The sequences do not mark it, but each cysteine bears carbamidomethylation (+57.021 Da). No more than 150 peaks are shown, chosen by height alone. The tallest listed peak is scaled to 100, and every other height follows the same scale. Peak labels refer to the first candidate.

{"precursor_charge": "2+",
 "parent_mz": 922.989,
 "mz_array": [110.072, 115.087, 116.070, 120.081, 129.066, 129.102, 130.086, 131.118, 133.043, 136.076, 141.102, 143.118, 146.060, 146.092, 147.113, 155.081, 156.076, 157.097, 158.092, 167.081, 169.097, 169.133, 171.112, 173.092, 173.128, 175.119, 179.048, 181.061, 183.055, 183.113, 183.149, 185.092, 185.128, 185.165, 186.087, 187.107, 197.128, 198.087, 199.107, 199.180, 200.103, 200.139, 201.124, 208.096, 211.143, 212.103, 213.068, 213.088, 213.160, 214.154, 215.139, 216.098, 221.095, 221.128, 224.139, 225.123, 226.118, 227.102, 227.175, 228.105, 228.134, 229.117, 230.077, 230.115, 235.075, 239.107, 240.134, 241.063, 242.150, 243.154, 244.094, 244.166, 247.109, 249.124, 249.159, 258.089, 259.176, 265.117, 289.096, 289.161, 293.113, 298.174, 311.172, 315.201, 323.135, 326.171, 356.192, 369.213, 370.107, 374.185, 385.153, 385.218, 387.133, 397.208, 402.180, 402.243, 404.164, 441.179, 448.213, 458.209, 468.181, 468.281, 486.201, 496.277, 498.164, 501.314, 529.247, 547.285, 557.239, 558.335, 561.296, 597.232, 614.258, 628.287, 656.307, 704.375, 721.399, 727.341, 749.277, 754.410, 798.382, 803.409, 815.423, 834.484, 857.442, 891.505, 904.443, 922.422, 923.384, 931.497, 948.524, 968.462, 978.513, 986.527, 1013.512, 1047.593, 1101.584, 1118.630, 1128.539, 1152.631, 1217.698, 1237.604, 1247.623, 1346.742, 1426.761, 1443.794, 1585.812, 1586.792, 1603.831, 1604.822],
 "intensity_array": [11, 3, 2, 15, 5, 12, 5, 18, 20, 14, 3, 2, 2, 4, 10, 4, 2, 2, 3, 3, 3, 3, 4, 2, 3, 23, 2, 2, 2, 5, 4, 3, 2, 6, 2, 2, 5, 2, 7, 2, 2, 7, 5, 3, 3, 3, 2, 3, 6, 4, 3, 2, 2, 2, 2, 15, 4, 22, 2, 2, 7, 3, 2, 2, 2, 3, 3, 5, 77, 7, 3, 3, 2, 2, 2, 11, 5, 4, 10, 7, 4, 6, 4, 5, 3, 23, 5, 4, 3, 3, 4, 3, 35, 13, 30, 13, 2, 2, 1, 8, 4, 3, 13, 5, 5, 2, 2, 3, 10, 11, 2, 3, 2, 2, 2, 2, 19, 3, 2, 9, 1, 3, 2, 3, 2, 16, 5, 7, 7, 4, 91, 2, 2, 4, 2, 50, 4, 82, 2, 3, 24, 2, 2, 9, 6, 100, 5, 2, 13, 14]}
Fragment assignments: 175.119 (y1); 289.161 (y2); 402.243 (y3); 501.314 (y4); 558.335 (y5); 721.399 (y6); 834.484 (y7); 891.505 (y8); 948.524 (y9); 1047.593 (y10); 1118.630 (y11); 1217.698 (y12); 1346.742 (y13); 1443.794 (y14); 1603.831 (y15); 242.150 (b2); 402.180 (b3); 727.341 (b6); 798.382 (b7); 158.092 (y1-17); 385.218 (y3-17); 704.375 (y6-17); 931.497 (y9-17); 1426.761 (y14-17); 1585.812 (y15-18); 1586.792 (y15-17); 857.442 (y16-18^2); 224.139 (b2-18); 225.123 (b2-17); 385.153 (b3-17); 214.154 (a2); 374.185 (a3); 129.102 (int VG-28); 143.118 (int VA-28); 157.097 (int VG); 171.112 (int VA); 185.165 (int VL-28); 199.107 (int PE-28); 200.139 (int LN-28); 201.124 (int EV-28); 213.160 (int VL); 227.102 (int PE); 228.134 (int LN); 229.117 (int EV); 258.089 (int CP); 289.096 (int QC); 326.171 (int PEV); 387.133 (int CPE); 397.208 (int PEVA); 486.201 (int CPEV); 496.277 (int PEVAV); 133.043 (imm. C(cam)); 136.076 (imm. Y); 228.105 (int PE 13C); 243.154 (b2 13C); 1604.822 (y15 13C)
Sequence: IQCPEVAVGGIYGVLNR, high, 99%
Chemical formula: C81H133N23O24S; Cleavages seen: 15 of 16; Cleavage: one end was not made by the enzyme; Residues the ladder does not order: I1-Q2

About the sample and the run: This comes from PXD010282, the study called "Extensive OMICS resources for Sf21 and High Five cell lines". Organisms in this study: Spodoptera frugiperda and Trichoplusia ni. Experimental condition: strain: Sf21; material: cells; extract: tryptic peptides, high pH reversed-phase prefractionated; method: MaxQuant Andromeda peak list, HCD FTMS. Digestion was done with trypsin. Fragment m/z values are singly charged equivalents where a charge could be assigned, and as recorded otherwise.